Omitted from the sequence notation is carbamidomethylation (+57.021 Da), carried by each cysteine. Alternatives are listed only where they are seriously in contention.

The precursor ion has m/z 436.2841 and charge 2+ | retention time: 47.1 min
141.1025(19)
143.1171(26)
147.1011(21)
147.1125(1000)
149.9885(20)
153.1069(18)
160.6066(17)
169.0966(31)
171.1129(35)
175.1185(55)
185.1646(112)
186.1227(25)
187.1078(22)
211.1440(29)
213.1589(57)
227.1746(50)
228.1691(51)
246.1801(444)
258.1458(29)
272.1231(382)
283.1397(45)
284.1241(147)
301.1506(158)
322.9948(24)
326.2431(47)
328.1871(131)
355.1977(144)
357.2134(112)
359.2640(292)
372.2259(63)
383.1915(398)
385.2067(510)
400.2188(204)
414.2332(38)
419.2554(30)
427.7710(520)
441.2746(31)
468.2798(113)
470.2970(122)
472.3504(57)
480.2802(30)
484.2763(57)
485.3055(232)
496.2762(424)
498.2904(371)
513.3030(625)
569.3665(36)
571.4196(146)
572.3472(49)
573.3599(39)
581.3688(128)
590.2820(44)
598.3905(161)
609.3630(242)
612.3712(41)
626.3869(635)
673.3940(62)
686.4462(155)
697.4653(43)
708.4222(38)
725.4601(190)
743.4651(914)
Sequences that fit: {"KGDVILVK": "99%"}
PTMs: none
Elemental formula: C40H74N10O11
Monoisotopic mass: 870.5539 Da
Share of listed intensity explained: 83%
Neutral mass: 870.554 Da
Residues the ladder does not order: none
Identified fragments:
141.1025(19) unknown
143.1171(26) unknown
147.1011(21) unknown
147.1125(1000) y1
149.9885(20) unknown
153.1069(18) unknown
160.6066(17) unknown
169.0966(31) b2-NH3
171.1129(35) unknown
175.1185(55) unknown
185.1646(112) internal VI-CO
186.1227(25) b2
187.1078(22) unknown
211.1440(29) unknown
213.1589(57) internal VI
227.1746(50) internal IL
228.1691(51) y4-NH3(2+)
246.1801(444) y2
258.1458(29) unknown
272.1231(382) internal GDV
283.1397(45) b3-H2O
284.1241(147) b3-NH3
301.1506(158) b3
322.9948(24) unknown
326.2431(47) internal VIL
328.1871(131) internal DVI
355.1977(144) unknown
357.2134(112) unknown
359.2640(292) y3
372.2259(63) a4
383.1915(398) b4-NH3
385.2067(510) internal GDVI
400.2188(204) b4
414.2332(38) unknown
419.2554(30) unknown
427.7710(520) prec-NH3(2+)
441.2746(31) unknown
468.2798(113) unknown
470.2970(122) unknown
472.3504(57) y4
480.2802(30) unknown
484.2763(57) unknown
485.3055(232) a5
496.2762(424) b5-NH3
498.2904(371) unknown
513.3030(625) b5
569.3665(36) unknown
571.4196(146) y5
572.3472(49) unknown
573.3599(39) unknown
581.3688(128) unknown
590.2820(44) unknown
598.3905(161) a6
609.3630(242) b6-NH3
612.3712(41) unknown
626.3869(635) b6
673.3940(62) unknown
686.4462(155) y6
697.4653(43) a7
708.4222(38) b7-NH3
725.4601(190) b7
743.4651(914) y7

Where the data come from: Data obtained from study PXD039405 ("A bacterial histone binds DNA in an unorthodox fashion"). The sample: organism: Bdellovibrio bacteriovorus; material: cells; extract: whole cell extract; method: Q Exactive, HCD, 120 min gradient. Digestion: trypsin. The fragments were produced by HCD.